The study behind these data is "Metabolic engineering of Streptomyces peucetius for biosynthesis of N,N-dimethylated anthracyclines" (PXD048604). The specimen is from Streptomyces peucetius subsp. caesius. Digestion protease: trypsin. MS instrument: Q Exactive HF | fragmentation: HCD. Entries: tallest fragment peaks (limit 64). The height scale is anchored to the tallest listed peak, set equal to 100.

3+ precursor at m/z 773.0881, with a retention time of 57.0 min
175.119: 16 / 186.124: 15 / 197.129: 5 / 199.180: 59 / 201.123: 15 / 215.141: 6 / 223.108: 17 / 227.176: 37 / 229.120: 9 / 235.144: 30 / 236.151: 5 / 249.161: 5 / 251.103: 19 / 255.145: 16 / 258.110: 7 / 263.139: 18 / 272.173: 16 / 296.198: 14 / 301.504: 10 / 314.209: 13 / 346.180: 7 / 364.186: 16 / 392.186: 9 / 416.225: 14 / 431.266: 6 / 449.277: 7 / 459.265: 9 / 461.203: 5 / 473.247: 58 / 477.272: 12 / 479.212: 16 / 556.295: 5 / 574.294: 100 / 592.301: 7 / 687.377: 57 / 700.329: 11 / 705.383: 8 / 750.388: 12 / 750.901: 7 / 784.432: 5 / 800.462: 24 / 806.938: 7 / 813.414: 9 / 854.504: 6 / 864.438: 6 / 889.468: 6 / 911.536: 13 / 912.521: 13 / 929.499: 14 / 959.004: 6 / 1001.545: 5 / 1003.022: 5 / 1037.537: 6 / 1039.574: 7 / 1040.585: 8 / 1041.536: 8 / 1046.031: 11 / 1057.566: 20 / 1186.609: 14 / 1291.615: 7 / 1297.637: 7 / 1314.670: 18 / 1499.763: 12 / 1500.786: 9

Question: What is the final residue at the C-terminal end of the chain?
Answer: That is arginine (R).

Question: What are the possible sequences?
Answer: ILSYIDIGKQEGAELLTGGSPR
Reliability: confident, 99%

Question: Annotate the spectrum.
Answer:
m/z 175.12: y1
m/z 186.12: internal-GK
m/z 197.13: internal-LT-H2O
m/z 199.18: a2
m/z 201.12: internal-LS
m/z 215.14: internal-LT
m/z 223.11: internal-SY-CO
m/z 227.18: b2
m/z 229.12: internal-ID
m/z 251.10: internal-SY
m/z 255.15: y2-NH3
m/z 258.11: internal-QE
m/z 272.17: y2
m/z 296.20: b3-H2O
m/z 314.21: b3
m/z 364.19: internal-LSY
m/z 416.23: y4
m/z 449.28: a4
m/z 459.27: b4-H2O
m/z 473.25: y5
m/z 477.27: b4
m/z 479.21: internal-SYID
m/z 574.29: y6
m/z 687.38: y7
m/z 705.38: b6
m/z 750.39: y15++
m/z 800.46: y8
m/z 806.94: y16++
m/z 864.44: y17++
m/z 929.50: y9
m/z 1037.54: y20-NH3++
m/z 1046.03: y20++
m/z 1057.57: y11
m/z 1186.61: y12
m/z 1297.64: y13-NH3
m/z 1314.67: y13
m/z 1499.76: y15

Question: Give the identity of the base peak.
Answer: The peak at m/z 574.294 comes from y6, that is, the last 6 residues (TGGSPR), charge 1+.

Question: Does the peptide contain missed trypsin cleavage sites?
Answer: Cleavage did not occur after K9; the total is 1.